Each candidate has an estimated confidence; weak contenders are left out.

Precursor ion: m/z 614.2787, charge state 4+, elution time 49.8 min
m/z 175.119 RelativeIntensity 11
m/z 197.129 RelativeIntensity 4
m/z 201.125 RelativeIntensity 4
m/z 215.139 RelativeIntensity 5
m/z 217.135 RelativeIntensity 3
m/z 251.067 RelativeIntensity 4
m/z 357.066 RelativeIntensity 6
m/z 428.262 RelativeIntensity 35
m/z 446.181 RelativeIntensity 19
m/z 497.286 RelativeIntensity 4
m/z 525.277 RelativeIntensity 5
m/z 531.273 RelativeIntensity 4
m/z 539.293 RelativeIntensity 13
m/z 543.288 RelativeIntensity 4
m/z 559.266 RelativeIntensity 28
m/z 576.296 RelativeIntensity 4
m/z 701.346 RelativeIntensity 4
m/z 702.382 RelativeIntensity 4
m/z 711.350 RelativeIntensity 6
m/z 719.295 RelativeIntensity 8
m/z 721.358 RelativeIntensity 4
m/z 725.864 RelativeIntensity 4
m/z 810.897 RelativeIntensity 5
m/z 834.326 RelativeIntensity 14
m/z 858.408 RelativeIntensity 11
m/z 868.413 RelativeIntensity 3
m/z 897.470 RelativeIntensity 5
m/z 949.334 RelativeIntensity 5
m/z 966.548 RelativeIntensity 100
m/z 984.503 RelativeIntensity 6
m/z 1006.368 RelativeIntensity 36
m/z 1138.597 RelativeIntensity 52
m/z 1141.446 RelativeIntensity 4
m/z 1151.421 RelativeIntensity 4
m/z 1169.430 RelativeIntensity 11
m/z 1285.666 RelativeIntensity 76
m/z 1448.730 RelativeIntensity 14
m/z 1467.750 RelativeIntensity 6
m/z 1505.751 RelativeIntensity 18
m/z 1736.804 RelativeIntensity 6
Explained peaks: 175.119 -> y1, 197.129 -> internal-PV, 428.262 -> y4, 446.181 -> b3, 531.273 -> a4, 539.293 -> internal-PLGRN(+0.98), 543.288 -> y5, 559.266 -> b4, 719.295 -> b5, 810.897 -> y15++, 834.326 -> b6, 868.413 -> y16++, 966.548 -> y9, 1006.368 -> b8, 1138.597 -> y11, 1141.446 -> a9, 1151.421 -> b9-H2O, 1169.430 -> b9, 1285.666 -> y12, 1448.730 -> y13, 1505.751 -> y14
Putative peptide: RC(+57.02)ELC(+57.02)DDGYFGDPLGRN(+0.98)GPVR 99%
Elemental formula: C102H156N32O35S2
Precursor mass error: +0.2 ppm
Intensity explained: 83%
Cleavages seen: 12 of 20
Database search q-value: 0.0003
Precursor neutral mass: 2453.086 Da
Residues whose order the peaks leave open: R1-E3, G11-D12, P13-R16, G18-V20

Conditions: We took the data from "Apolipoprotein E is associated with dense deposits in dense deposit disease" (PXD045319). Material from Homo sapiens was analysed. The sample: material: laser-microdissected glomeruli (FFPE kidney biopsy); clinical group: C3 glomerulonephritis. Proteolysis was carried out with trypsin.